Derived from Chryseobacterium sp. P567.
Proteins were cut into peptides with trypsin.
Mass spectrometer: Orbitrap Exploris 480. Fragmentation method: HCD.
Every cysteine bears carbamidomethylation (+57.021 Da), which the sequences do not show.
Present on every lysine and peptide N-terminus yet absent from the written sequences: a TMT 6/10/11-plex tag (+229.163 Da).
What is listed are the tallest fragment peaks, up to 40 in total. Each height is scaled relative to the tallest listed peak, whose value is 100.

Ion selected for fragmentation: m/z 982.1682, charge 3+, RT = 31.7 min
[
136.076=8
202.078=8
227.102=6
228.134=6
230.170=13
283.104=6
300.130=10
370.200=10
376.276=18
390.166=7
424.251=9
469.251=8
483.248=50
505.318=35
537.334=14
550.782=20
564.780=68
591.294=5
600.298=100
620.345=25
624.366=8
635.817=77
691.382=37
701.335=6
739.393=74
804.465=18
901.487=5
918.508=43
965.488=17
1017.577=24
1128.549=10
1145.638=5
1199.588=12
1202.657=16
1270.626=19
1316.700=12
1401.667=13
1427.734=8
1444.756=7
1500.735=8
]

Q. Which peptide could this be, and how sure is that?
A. GHISDPEYAAMVQNGQVNLADEK - 0.99

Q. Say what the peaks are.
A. 600.298 (b_9^2+); 635.817 (b_10^2+); 739.393 (b_5); 564.780 (b_8^2+); 483.248 (b_7^2+); 918.508 (y_6); 691.382 (y_4); 505.318 (y_2); 620.345 (y_3); 1017.577 (y_7); 1270.626 (b_10); 376.276 (y_1); 804.465 (y_5); 965.488 (b_7); 1202.657 (y_9); 537.334 (b_3); 1401.667 (b_11); 230.170 (intact tag); 1199.588 (b_9); 1316.700 (y_10); 1128.549 (b_8); 370.200 (b_5^2+); 300.130 (int QNG); 424.251 (b_2); 136.076 (immonium Y); 1500.735 (b_12); 624.366 (b_4); 1427.734 (y_11-17); 390.166 (int PEY); 1444.756 (y_11); 701.335 (b_11^2+); 228.134 (int VQ); 227.102 (int PE); 901.487 (y_6-17); 591.294 (b_9-18^2+); 1145.638 (y_8)

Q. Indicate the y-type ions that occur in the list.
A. y1, y2, y3, y4, y5, y6, y7, y8, y9, y10 and y11.

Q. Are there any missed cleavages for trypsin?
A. Zero missed sites.

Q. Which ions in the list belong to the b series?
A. b2, b3, b4, b5, b7, b8, b9, b10, b11 and b12.